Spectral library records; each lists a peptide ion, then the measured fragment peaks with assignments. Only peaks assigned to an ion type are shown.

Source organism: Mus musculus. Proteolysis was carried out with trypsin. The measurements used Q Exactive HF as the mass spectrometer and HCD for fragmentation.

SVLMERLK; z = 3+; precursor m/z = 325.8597
102.055/2 (Imm-E)
104.053/14 (Imm-M)
112.087/2 (Imm-R-17)
129.102/14 (y1-18)
130.087/9 (y1-17)
147.113/13 (y1)
159.113/100 (a2)
187.107/11 (b2)
260.198/5 (y2)
286.151/2 (internal ER)
338.694/10 (y5(2+))
395.238/12 (y6(2+))
416.297/6 (y3)
417.190/3 (internal MER)
527.330/4 (y4-18)
528.317/4 (y4-17)
530.275/5 (internal LMER)
545.341/38 (y4)
658.368/2 (y5-18)
659.357/5 (y5-17)
676.381/55 (y5)
789.466/3 (y6)
Probability: 0.99